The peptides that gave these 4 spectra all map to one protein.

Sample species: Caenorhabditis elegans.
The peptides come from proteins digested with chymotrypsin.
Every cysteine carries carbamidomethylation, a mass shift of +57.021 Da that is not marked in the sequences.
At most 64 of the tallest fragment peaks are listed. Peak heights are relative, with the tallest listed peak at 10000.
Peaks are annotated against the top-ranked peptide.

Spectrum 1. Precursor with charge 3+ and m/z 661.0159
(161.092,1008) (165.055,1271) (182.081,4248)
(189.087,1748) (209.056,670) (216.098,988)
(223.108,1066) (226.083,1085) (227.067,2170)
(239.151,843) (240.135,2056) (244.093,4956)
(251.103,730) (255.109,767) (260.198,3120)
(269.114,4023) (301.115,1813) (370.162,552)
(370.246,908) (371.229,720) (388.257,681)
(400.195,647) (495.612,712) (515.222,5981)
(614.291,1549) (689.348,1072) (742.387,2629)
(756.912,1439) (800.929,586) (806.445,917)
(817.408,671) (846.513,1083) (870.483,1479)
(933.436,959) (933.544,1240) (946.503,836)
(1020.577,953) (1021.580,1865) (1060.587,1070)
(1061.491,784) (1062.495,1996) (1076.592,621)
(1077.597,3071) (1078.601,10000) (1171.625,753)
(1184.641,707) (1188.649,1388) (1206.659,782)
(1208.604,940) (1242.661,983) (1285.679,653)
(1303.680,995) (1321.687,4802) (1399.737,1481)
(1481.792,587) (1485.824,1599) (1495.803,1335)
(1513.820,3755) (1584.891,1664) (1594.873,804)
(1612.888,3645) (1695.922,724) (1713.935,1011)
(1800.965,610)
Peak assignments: {"182.081": "y1 +Y", "269.114": "y2 +S", "370.162": "y3 +T", "400.195": "b3 +DRQ", "515.222": "b4 +D", "614.291": "b5 +V", "742.387": "b6 +K", "870.483": "b7 +K", "1184.641": "b10 +GEK", "1399.737": "b12 +NT", "756.912": "b13²⁺ +I", "806.445": "b14²⁺ +V", "251.103": "y2-H2O", "255.109": "b2-NH3", "1495.803": "b13-NH3", "1594.873": "b14-NH3"}
Proposed peptides:
- DRQDVKKGEKNTIVTSY, probability 99%

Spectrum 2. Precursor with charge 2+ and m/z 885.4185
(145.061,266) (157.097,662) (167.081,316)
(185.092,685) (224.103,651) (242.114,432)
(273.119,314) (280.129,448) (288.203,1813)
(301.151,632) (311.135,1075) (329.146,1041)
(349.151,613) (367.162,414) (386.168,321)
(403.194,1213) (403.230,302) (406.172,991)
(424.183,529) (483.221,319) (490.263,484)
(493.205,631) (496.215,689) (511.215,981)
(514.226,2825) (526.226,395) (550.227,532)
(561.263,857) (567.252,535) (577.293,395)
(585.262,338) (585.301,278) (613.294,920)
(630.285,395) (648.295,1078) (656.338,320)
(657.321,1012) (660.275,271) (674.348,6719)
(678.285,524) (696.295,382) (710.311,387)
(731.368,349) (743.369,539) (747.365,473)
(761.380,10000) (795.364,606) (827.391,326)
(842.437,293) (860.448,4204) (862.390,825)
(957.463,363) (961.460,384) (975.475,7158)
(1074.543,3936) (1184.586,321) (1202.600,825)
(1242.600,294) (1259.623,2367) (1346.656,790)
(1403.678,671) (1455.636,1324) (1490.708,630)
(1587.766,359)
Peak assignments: {"288.203": "y2 +RL", "403.230": "y3 +D", "490.263": "y4 +S", "577.293": "y5 +S", "674.348": "y6 +P", "761.380": "y7 +S", "860.448": "y8 +V", "975.475": "y9 +D", "1074.543": "y10 +V", "1202.600": "y11 +Q", "1259.623": "y12 +G", "1346.656": "y13 +S", "1403.678": "y14 +G", "1490.708": "y15 +S", "1587.766": "y16 +P", "280.129": "b3 +[Gln->pyro-Glu]-QAP", "367.162": "b4 +S", "424.183": "b5 +G", "511.215": "b6 +S", "696.295": "b8 +GQ", "795.364": "b9 +V", "656.338": "y6-H2O", "657.321": "y6-NH3", "743.369": "y7-H2O", "842.437": "y8-H2O", "957.463": "y9-H2O", "1184.586": "y11-H2O", "1242.600": "y12-NH3", "349.151": "b4-H2O", "406.172": "b5-H2O", "493.205": "b6-H2O", "550.227": "b7-H2O", "678.285": "b8-H2O", "483.221": "a6", "145.061": "internal-SG", "157.097": "internal-PS-CO", "167.081": "internal-PS-H2O", "185.092": "internal-PS", "224.103": "internal-PSG-H2O", "242.114": "internal-PSG", "273.119": "internal-SGQ", "329.146": "internal-PSGS", "386.168": "internal-PSGSG", "514.226": "internal-PSGSGQ"}
Proposed peptides:
- [Gln->pyro-Glu]-QAPSGSGQVDVSPSSDRL, probability 99%

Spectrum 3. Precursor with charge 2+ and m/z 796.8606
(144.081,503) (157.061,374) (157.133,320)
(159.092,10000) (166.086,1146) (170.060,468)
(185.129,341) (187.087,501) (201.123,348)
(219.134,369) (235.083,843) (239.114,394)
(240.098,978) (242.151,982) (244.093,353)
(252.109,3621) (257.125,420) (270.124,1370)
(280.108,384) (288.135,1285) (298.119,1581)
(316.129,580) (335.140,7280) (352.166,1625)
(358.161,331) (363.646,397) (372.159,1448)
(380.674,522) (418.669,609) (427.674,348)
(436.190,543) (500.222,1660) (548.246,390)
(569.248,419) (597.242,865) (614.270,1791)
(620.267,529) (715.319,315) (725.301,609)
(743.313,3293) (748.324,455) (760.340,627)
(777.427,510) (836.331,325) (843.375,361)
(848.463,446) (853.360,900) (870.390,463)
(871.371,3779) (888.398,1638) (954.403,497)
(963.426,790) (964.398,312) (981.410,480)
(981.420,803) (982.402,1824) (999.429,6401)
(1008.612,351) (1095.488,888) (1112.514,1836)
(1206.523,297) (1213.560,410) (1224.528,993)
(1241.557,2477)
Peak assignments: {"166.086": "y1 +F", "352.166": "y2 +W", "252.109": "b2 +NH", "500.222": "b4 +TF", "614.270": "b5 +N", "743.313": "b6 +E", "372.159": "b6²⁺", "871.371": "b7 +Q", "436.190": "b7²⁺", "999.429": "b8 +Q", "1112.514": "b9 +I", "1241.557": "b10 +E", "235.083": "b2-NH3", "597.242": "b5-NH3", "725.301": "b6-H2O", "363.646": "b6-NH3²⁺", "853.360": "b7-H2O", "427.674": "b7-NH3²⁺", "981.420": "b8-H2O", "982.402": "b8-NH3", "1095.488": "b9-NH3", "548.246": "b9-NH3²⁺", "1224.528": "b10-NH3", "715.319": "a6", "843.375": "a7", "1213.560": "a10", "239.114": "internal-HT", "242.151": "internal-QI", "244.093": "internal-NE", "257.125": "internal-QQ", "288.135": "internal-EW-CO", "298.119": "internal-EW-H2O", "316.129": "internal-EW", "159.092": "imm. W"}
Proposed peptides:
- NHTFNEQQIEWF, probability 99%

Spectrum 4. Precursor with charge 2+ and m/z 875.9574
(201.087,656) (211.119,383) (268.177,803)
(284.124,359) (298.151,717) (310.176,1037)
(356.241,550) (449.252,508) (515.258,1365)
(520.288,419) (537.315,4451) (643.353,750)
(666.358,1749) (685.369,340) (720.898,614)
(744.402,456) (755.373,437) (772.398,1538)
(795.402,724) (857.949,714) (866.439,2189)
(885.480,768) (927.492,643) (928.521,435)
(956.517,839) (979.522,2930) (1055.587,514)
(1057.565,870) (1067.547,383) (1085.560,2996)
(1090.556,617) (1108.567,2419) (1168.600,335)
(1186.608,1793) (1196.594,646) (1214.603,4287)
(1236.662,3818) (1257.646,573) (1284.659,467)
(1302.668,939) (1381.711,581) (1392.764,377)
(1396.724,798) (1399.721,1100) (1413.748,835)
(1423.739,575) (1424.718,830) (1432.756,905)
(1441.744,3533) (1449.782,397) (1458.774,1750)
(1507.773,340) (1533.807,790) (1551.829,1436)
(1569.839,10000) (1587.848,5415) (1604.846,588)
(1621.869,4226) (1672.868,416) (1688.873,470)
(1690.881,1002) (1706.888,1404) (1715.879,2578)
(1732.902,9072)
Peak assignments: {"310.176": "y2 +KY", "537.315": "y4 +AR", "666.358": "y5 +E", "795.402": "y6 +E", "866.439": "y7 +A", "979.522": "y8 +I", "1108.567": "y9 +E", "1236.662": "y10 +K", "1392.764": "y11 +R", "1449.782": "y12 +G", "1621.869": "y14 +AT", "201.087": "b2 +EA", "515.258": "b5 +TGR", "643.353": "b6 +K", "772.398": "b7 +E", "885.480": "b8 +I", "956.517": "b9 +A", "1085.560": "b10 +E", "1214.603": "b11 +E", "1441.744": "b13 +AR", "1569.839": "b14 +K", "449.252": "y3-NH3", "520.288": "y4-NH3", "1090.556": "y9-H2O", "1432.756": "y12-NH3", "1533.807": "y13-NH3", "1604.846": "y14-NH3", "284.124": "b3-H2O", "755.373": "b7-NH3", "1067.547": "b10-H2O", "1196.594": "b11-H2O", "1423.739": "b13-H2O", "1424.718": "b13-NH3", "1551.829": "b14-H2O", "744.402": "a7", "928.521": "a9", "1057.565": "a10", "1186.608": "a11", "1413.748": "a13", "356.241": "internal-ARK"}
Proposed peptides:
- EATGRKEIAEEARKY, probability 99%

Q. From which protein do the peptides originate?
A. Probable aconitate hydratase, mitochondrial (aco-2, P34455).

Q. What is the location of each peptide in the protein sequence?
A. EATGRKEIAEEARKY (305-319), DRQDVKKGEKNTIVTSY (453-469), QAPSGSGQVDVSPSSDRL (542-559), NHTFNEQQIEWF (749-760).

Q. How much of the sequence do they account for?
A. In residues: 62 of 777, or 8%.